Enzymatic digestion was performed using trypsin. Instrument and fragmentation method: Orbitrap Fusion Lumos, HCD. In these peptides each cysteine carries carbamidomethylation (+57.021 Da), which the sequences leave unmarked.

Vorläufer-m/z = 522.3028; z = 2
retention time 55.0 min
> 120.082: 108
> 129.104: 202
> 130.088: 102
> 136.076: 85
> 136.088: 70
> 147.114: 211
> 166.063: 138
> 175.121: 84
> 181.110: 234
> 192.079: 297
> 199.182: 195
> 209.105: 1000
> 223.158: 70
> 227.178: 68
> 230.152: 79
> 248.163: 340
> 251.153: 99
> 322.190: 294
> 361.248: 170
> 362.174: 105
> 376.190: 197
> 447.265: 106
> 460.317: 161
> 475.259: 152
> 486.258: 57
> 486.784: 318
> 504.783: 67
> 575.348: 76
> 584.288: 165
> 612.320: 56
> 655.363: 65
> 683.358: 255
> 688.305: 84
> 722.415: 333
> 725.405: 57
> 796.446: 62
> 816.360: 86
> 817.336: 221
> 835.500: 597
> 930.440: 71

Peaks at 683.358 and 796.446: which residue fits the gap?
Gap 113.088: leucine or isoleucine (L/I), residue mass 113.084.

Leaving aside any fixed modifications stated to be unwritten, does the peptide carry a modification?
No reportable modification.

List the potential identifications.
AHLFDVLTK - very high, 99%

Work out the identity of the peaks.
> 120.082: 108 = immonium F
> 129.104: 202 = y1-H2O
> 130.088: 102 = y1-NH3
> 136.076: 85 = ?
> 136.088: 70 = ?
> 147.114: 211 = y1
> 166.063: 138 = ?
> 175.121: 84 = ?
> 181.110: 234 = a2
> 192.079: 297 = ?
> 199.182: 195 = ?
> 209.105: 1000 = b2
> 223.158: 70 = internal HL-CO
> 227.178: 68 = ?
> 230.152: 79 = y2-H2O
> 248.163: 340 = y2
> 251.153: 99 = internal HL
> 322.190: 294 = b3
> 361.248: 170 = y3
> 362.174: 105 = internal FDV
> 376.190: 197 = internal LFD
> 447.265: 106 = ?
> 460.317: 161 = y4
> 475.259: 152 = internal LFDV
> 486.258: 57 = ?
> 486.784: 318 = y8²⁺
> 504.783: 67 = ?
> 575.348: 76 = y5
> 584.288: 165 = b5
> 612.320: 56 = ?
> 655.363: 65 = a6
> 683.358: 255 = b6
> 688.305: 84 = ?
> 722.415: 333 = y6
> 725.405: 57 = ?
> 796.446: 62 = b7
> 816.360: 86 = ?
> 817.336: 221 = ?
> 835.500: 597 = y7
> 930.440: 71 = ?

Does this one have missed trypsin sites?
Zero.

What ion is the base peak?
m/z 209.105 corresponds to b2, i.e. the first 2 residues (AH), charge 1+.

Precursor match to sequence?
Against the calculated m/z of 522.2978, the error is +9.5 ppm.